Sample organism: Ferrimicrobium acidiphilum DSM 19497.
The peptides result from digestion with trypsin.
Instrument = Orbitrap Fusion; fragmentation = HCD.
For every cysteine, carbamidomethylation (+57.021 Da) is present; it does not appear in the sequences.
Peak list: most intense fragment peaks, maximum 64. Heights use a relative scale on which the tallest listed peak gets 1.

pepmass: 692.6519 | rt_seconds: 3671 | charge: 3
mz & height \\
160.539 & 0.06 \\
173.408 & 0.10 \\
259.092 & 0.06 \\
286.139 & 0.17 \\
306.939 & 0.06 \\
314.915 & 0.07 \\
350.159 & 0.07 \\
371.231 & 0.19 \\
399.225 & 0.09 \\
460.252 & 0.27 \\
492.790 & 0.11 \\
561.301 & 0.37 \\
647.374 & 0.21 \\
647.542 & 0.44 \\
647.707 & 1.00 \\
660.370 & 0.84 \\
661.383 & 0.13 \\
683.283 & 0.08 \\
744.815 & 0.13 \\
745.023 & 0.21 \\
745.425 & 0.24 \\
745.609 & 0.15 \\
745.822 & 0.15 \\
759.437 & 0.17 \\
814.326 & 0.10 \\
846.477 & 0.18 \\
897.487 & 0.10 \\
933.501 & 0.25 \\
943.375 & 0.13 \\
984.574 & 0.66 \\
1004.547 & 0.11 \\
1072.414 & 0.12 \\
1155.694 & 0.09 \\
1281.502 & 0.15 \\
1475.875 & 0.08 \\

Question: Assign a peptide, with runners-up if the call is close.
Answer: MAFDAFMEEASSVVTGEVR, probability 0.99

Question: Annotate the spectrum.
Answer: internal GEV at 286.139, b3+ at 350.159, y4+ at 460.252, y5+ at 561.301, y6+ at 660.370, b6+ at 683.283, y7+ at 759.437, b7+ at 814.326, y8+ at 846.477, y9+ at 933.501, b8+ at 943.375, y10+ at 1004.547, b9+ at 1072.414

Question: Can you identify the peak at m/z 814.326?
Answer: m/z 814.326: b7+, the first 7 residues (MAFDAFM), charge 1+.

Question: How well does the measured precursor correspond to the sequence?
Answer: m/z (calc) = 692.6519; error = -0.1 ppm.